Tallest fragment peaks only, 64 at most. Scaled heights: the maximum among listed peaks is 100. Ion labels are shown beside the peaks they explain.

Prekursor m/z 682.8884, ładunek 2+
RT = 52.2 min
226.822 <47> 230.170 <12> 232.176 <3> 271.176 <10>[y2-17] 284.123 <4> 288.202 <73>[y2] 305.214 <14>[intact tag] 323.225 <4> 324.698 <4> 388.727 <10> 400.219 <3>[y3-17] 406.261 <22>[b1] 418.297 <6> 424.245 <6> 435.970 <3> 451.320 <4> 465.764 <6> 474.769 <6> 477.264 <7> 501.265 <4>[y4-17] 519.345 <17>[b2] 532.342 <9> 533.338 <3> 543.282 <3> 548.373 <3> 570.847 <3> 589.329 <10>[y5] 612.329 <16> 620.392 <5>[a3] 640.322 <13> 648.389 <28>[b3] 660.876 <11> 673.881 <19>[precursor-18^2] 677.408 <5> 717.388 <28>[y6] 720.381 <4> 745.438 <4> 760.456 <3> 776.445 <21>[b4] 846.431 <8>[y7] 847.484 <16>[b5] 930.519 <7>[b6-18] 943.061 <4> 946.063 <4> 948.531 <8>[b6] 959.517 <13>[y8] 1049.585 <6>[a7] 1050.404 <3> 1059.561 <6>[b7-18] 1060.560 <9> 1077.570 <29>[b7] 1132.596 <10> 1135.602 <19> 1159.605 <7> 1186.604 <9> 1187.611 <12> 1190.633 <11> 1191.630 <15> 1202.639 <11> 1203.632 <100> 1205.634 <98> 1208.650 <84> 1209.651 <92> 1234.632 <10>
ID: (+304.21)-TLEQATEIR
How sure: secure
Modified residues: a TMTpro tag on the N-terminus; Molecular formula: C52[13C]7H102N14[15N]2O20; Calculated mass: 1363.7632 Da; Error: -0.7 ppm; Cleavages seen: 7 of 8; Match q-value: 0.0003; Protein match: NADH:ubiquinone reductase (non-electrogenic) (ndh, Q6MQX0); Residues: 131-139; Organism: Bdellovibrio bacteriovorus

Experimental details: The sample originates from Bdellovibrio bacteriovorus HD100. Recorded for this sample: strain: HD100 and K-12 MG1655; material: cell pellet; genotype: wild type; medium: Ca/HEPES buffer. The peptides result from digestion with trypsin. The instrument was Orbitrap Fusion Lumos.